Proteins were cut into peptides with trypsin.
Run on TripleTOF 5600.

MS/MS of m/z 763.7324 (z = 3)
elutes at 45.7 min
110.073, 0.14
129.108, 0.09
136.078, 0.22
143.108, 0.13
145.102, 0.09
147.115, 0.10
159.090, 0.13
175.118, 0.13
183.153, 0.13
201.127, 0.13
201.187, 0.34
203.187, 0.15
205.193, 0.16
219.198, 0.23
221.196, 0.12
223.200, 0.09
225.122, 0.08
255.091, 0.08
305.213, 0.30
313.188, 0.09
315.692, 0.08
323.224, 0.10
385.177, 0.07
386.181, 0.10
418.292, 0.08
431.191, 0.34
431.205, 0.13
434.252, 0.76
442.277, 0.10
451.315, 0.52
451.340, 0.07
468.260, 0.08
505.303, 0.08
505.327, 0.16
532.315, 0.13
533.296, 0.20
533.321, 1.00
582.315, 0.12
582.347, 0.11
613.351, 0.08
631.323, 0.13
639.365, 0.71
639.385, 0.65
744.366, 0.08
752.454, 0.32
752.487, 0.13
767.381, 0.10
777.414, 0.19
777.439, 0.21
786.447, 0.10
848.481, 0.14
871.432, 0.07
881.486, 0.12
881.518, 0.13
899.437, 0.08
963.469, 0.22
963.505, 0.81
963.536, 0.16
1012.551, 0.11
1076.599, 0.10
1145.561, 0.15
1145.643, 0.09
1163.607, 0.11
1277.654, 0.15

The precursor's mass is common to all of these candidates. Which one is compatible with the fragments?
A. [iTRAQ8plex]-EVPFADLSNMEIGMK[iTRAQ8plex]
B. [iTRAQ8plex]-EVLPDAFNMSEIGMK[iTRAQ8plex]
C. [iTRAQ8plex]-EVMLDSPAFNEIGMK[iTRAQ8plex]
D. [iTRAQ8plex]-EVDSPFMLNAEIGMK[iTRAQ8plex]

Answer: A
Matched b and y ions by option: 13 for A, 7 for B, 7 for C and 6 for D.

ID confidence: secure
Peak annotations:
- 451.315: y1
- 582.347: y2
- 639.385: y3
- 752.454: y4
- 881.518: y5
- 1012.551: y6
- 434.252: b1
- 533.321: b2
- 777.439: b4
- 848.481: b5
- 963.505: b6
- 1076.599: b7
- 1163.607: b8
- 1277.654: b9
- 505.327: a2
- 431.191: PFAD internal
- 305.213: intact tag